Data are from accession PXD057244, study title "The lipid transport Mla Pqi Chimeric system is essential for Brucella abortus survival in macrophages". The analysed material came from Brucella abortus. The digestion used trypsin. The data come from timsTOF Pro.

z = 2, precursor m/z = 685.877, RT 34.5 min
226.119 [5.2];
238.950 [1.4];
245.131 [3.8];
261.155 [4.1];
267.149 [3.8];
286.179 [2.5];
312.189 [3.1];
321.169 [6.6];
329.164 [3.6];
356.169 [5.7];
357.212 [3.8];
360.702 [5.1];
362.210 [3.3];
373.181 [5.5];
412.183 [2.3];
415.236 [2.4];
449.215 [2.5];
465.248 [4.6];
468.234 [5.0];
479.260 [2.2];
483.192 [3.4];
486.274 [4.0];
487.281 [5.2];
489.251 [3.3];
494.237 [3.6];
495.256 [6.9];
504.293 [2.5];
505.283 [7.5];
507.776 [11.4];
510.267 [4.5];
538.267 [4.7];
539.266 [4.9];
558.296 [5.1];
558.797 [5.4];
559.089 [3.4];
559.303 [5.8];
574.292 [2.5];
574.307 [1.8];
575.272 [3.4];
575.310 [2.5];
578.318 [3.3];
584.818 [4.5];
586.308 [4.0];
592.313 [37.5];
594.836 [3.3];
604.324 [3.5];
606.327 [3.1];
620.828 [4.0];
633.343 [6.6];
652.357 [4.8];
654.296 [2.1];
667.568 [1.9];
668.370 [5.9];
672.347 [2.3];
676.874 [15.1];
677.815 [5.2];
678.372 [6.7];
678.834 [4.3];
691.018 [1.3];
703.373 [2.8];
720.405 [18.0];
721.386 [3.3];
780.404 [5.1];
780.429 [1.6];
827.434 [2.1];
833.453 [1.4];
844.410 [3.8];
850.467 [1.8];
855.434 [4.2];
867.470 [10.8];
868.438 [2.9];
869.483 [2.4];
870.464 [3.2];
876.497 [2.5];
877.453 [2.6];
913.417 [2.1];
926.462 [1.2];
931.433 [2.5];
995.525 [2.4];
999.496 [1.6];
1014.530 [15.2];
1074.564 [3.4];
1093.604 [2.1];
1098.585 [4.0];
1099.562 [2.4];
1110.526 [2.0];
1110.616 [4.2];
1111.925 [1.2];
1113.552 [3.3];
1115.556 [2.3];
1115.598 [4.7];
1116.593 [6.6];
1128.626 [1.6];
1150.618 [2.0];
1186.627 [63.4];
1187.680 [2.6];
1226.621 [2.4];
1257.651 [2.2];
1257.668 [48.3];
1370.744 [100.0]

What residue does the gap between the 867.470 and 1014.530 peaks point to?
The spacing comes out at 147.060. That corresponds to phenylalanine (F), residue mass 147.068.

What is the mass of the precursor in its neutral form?
Neutral mass = 2 × (m/z − 1.00728) = 1369.739 Da.

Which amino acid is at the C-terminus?
Lysine [K].

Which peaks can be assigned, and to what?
[(261.16, "y2"), (357.21, "b4"), (360.70, "y6^2+"), (486.27, "b5-18"), (495.26, "y4"), (507.78, "y8^2+"), (558.30, "y9^2+"), (558.80, "y9^2+ isotope"), (559.30, "y9^2+ 2nd isotope"), (574.29, "y5-18"), (575.27, "y5-17"), (584.82, "y10-18^2+"), (592.31, "y5"), (620.83, "y11-17^2+"), (633.34, "b6-18"), (676.87, "prec-18^2+"), (703.37, "y6-17"), (720.41, "y6"), (867.47, "y7"), (876.50, "b8"), (1014.53, "y8"), (1110.62, "b10"), (1115.60, "y9"), (1116.59, "y9 isotope"), (1186.63, "y10"), (1257.67, "y11"), (1370.74, "prec")]

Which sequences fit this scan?
* IAATFFKPSFNK (prob. 99%)